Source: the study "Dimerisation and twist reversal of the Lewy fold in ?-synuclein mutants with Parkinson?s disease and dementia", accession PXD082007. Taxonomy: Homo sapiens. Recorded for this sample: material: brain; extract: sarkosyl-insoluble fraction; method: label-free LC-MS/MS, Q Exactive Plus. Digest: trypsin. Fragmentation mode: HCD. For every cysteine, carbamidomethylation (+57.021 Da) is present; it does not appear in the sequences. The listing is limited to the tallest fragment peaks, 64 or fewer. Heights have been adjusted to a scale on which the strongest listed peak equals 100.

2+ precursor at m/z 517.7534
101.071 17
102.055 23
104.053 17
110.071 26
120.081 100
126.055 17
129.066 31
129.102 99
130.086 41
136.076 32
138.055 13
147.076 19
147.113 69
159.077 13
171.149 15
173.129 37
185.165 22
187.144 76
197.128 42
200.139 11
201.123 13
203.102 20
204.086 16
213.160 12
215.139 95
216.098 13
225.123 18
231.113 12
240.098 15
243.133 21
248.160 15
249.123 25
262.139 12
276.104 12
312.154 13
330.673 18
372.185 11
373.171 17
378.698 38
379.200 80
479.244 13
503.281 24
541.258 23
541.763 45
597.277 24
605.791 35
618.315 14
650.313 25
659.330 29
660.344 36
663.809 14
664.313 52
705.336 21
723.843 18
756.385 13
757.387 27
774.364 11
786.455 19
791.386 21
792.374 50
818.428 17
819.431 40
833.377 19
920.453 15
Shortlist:
1. ELSSDLQDK [near certain, 99%]
Modifications: none | Elemental formula: C42H71N11O19 | Intensity explained: 30% | Bonds covered: 5 of 8 | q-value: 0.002 | Protein match: IQ motif and SEC7 domain-containing protein 1 (IQSEC1, Q6DN90) | Residues: 111-119 | Species: Homo sapiens | Precursor neutral mass: 1033.492 Da | Termini: one end was not made by the enzyme
Peak labels:
101.07 imm. Q
102.06 a1+
129.10 y1-H2O+
130.09 y1-NH3+
147.11 y1+
215.14 a2+
225.12 b2-H2O+
243.13 b2+
262.14 y2+
312.15 b3-H2O+
372.19 y3-H2O+
373.17 y3-NH3+
503.28 y4+
705.34 y6+
774.36 y7-H2O+
792.37 y7+